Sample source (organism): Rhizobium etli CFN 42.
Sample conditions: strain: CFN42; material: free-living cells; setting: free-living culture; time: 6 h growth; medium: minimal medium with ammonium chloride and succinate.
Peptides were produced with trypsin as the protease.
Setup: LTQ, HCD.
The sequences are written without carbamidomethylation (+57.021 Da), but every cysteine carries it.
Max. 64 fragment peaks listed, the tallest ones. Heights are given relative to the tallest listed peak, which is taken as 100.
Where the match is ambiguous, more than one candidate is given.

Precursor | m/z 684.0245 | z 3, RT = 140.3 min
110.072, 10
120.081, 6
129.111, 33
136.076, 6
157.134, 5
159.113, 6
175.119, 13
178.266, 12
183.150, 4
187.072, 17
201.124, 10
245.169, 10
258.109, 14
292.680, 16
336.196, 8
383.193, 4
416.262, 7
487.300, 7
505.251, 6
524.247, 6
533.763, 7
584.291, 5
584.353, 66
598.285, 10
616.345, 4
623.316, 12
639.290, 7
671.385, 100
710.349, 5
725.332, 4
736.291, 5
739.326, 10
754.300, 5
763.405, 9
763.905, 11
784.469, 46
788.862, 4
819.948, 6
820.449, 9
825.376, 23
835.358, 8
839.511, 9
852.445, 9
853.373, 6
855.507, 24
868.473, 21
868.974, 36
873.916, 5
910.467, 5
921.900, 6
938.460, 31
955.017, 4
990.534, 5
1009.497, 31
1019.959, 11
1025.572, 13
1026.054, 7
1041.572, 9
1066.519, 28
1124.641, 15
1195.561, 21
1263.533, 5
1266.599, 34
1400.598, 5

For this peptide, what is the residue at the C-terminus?
The residue is arginine (R).

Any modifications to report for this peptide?
No modification to report.

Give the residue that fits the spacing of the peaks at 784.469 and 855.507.
The interval measures 71.038 and matches alanine (A), residue mass 71.037.

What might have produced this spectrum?
DLSAHVSDIAGEAISPAGLAR (high, 99%)

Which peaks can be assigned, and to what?
175.119: y1
416.262: y4
487.300: y5
584.353: y6
292.680: y6(2+)
671.385: y7
336.196: y7(2+)
784.469: y8
855.507: y9
1041.572: y11
524.247: b5
623.316: b6
710.349: b7
825.376: b8
938.460: b9
1009.497: b10
505.251: b10(2+)
1066.519: b11
533.763: b11(2+)
1195.561: b12
598.285: b12(2+)
1266.599: b13
201.124: a2
910.467: a9
187.072: internal-GE
258.109: internal-AGE
110.072: imm H

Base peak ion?
You are looking at y7 at m/z 671.385, which corresponds to the last 7 residues (SPAGLAR), charge 1+.

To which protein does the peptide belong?
Probable bifunctional 2-hydroxyhepta-2,4-diene-1,7-dioate isomerase/5-carboxymethyl-2-oxo-hex-3-ene-1, 7-dioatedecarboxylase (RHE_CH00016, Q2KE87), residues 25 to 45.

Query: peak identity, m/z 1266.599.
The peak at m/z 1266.599 is assigned to b13, which represents the first 13 residues (DLSAHVSDIAGEA), charge 1+.

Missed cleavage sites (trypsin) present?
Missed cleavages: none.